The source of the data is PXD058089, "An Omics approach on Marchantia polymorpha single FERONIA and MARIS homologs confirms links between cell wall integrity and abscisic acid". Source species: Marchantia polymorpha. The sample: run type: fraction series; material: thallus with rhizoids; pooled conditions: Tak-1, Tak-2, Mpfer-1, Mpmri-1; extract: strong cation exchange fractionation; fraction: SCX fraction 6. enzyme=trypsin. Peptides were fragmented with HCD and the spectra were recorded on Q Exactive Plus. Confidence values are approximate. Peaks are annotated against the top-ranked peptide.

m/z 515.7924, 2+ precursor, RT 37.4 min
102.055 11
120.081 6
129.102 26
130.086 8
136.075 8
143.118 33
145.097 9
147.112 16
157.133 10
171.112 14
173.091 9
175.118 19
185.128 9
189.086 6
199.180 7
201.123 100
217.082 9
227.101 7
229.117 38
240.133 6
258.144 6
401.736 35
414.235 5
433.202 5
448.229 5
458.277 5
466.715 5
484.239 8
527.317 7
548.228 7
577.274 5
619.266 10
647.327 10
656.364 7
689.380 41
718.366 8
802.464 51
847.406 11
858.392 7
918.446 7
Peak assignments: y1 +K = 147.11, y6 = 689.38, y7 +L = 802.46, y7^2+ = 401.74, y8^2+ +I = 458.28, b2 +DI = 229.12, b6 = 656.36, y1-H2O = 129.10, y1-NH3 = 130.09, y2-H2O = 258.14, a2 = 201.12, internal LG-CO = 143.12, internal LG = 171.11, internal GEKV = 414.24, immonium E = 102.06
Ranked matches:
- DILGEKVEK | 99%
PTMs: none; Explained intensity: 67%; Observed mass: 1029.570 Da; Residues the ladder does not order: G4-K6, V7-E8
Probable co-eluting peptide: LAEAGMNVAR (2+, m/z 516.27): y1 = 175.12, b2 = 185.13, y6 = 647.33, y7 = 718.37, y8 = 847.41, y9 = 918.45